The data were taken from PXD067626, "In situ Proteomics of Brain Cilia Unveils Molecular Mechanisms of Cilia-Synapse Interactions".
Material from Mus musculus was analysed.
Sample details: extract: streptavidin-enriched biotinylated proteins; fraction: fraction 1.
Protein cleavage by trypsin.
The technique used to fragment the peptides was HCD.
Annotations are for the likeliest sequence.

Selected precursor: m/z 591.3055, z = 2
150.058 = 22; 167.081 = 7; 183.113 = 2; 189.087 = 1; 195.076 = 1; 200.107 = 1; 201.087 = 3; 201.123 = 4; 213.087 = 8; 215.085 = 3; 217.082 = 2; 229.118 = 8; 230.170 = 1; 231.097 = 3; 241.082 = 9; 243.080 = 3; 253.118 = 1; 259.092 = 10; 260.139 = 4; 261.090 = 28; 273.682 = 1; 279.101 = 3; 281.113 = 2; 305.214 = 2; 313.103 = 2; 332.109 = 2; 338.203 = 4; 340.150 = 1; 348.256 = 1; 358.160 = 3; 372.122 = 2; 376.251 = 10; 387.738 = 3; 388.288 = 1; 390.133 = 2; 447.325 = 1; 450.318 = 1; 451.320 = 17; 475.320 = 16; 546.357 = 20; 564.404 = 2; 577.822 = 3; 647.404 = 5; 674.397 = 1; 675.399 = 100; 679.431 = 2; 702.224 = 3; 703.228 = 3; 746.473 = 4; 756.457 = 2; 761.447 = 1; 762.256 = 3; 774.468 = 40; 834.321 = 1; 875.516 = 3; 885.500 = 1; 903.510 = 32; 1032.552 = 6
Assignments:
y(1) +M	150.058
y(2) +E	279.101
b(1) +(tmtpro)-A	376.251
b(2) +V	475.320
b(3) +A	546.357
b(4) +E	675.399
b(5) +V	774.468
b(6) +E	903.510
b(7) +E	1032.552
y(2)-H2O	261.090
y(3)-H2O	390.133
b(5)-H2O	756.457
b(6)-H2O	885.500
a(1)	348.256
a(2)	447.325
a(4)	647.404
a(5)	746.473
a(6)	875.516
internal AE	201.087
internal EV-CO	201.123
internal EV	229.118
internal EE-CO	231.097
internal EE-H2O	241.082
internal EE	259.092
internal EVE-H2O	340.150
internal EVE	358.160
cleaved tag	305.214
Best match: (tmtpro)-AVAEVEEM
Certainty: high, 99%
Intensity explained: 79%; Bond coverage: 7 of 7; Source protein: Glycine amidinotransferase, mitochondrial (Gatm, Q9D964); Location: 123-130; Observed mass: 1180.596 Da; Specificity: one end was not made by the enzyme